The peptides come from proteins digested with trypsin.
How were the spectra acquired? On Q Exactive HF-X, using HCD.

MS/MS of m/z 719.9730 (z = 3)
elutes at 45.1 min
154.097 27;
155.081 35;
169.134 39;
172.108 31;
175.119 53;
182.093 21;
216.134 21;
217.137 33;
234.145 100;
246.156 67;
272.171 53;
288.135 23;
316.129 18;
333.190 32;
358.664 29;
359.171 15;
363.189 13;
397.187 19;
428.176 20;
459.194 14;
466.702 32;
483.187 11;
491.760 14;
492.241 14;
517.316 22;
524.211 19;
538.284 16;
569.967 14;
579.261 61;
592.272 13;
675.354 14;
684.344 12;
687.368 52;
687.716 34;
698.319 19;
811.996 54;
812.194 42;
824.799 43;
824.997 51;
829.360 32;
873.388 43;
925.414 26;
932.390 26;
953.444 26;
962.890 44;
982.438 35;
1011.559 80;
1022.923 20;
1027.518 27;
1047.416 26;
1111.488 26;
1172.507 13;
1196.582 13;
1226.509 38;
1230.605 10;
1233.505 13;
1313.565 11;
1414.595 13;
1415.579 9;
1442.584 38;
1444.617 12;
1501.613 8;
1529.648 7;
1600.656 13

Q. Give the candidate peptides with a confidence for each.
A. LMDRFDFGEDSEHSEESK - 99%

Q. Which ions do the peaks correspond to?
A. y2-H2O+ 216.134 | a2+ 217.137 | y2+ 234.145 | y6++ 358.664 | y3+ 363.189 | y8++ 466.702 | internal EHSE 483.187 | y9++ 524.211 | y5+ 579.261 | y6-H2O+ 698.319 | b7+ 925.414 | y8+ 932.390 | b16++ 962.890 | b8+ 982.438 | y17++ 1022.923 | y9+ 1047.416 | b9+ 1111.488 | b10+ 1226.509 | y11+ 1233.505 | b11+ 1313.565 | a12+ 1414.595 | b12+ 1442.584

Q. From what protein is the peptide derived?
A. SR-related and CTD-associated factor 8 (Scaf8, Q6DID3), residues 263 to 280.

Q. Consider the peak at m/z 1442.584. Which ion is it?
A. mz=1442.584; ion=b12+; description=the first 12 residues (LMDRFDFGEDSE), charge 1+

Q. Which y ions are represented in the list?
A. y2, y3, y5, y6, y8, y9, y11 and y17.